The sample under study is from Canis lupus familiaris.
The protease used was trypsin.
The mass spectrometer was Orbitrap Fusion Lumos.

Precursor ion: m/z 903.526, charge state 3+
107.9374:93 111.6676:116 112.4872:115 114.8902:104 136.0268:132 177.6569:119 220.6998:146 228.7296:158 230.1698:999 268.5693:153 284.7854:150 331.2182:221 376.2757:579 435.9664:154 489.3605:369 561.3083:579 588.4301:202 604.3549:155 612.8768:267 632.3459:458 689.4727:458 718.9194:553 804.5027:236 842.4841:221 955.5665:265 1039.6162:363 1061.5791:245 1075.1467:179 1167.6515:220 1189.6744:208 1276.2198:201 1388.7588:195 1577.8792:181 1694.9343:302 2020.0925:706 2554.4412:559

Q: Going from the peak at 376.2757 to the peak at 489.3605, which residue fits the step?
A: Peak-to-peak difference 113.0848; matches leucine or isoleucine (L/I), residue mass 113.0841.

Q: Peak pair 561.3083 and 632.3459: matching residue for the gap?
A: It works out to 71.0376, which fits alanine (A) (residue mass 71.0371).

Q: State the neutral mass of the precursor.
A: Subtract 1.00728 from the m/z and multiply the result by 3: 2707.556 Da.

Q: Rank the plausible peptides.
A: [TMT6plex]-TTEAPLIIRPDSGNPLDTVLK[TMT6plex], firm, 99%

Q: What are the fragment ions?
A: [(230.1698, "whole tag"), (331.2182, "b1"), (376.2757, "y1"), (489.3605, "y2"), (561.3083, "b3"), (588.4301, "y3"), (604.3549, "a4"), (612.8768, "b9^2"), (632.3459, "b4"), (689.4727, "y4"), (718.9194, "b11^2"), (804.5027, "y5"), (842.4841, "b6"), (955.5665, "b7"), (1189.6744, "y20^2"), (1694.9343, "b14"), (2020.0925, "b17")]

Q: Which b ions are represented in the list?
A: b1, b3, b4, b6, b7, b9, b11, b14 and b17.